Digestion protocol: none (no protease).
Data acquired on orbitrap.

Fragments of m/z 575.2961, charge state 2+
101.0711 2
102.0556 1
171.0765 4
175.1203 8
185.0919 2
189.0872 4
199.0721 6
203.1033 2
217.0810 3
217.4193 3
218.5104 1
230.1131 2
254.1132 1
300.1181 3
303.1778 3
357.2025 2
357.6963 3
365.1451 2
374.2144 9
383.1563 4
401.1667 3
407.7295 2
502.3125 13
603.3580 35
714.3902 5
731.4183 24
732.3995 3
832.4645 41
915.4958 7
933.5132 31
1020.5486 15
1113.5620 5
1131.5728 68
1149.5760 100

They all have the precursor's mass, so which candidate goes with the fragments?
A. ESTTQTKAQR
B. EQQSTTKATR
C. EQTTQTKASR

A, sequence ESTTQTKAQR. Matched b and y ions stand at 10 for A, 2 for B and 2 for C.

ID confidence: confident
Assigned peaks: 101.0711 is immonium Q, 102.0556 is a1, 175.1203 is y1, 185.0919 is int. TT-H2O, 189.0872 is a2, 199.0721 is b2-H2O, 203.1033 is int. TT, 217.0810 is b2, 230.1131 is int. TQ, 300.1181 is b3-H2O, 303.1778 is y2, 357.2025 is y6-H2O++, 357.6963 is y6-NH3++, 374.2144 is y3, 401.1667 is b4-H2O, 407.7295 is y7-H2O++, 502.3125 is y4, 603.3580 is y5, 714.3902 is y6-NH3, 731.4183 is y6, 832.4645 is y7, 915.4958 is y8-H2O, 933.5132 is y8, 1020.5486 is y9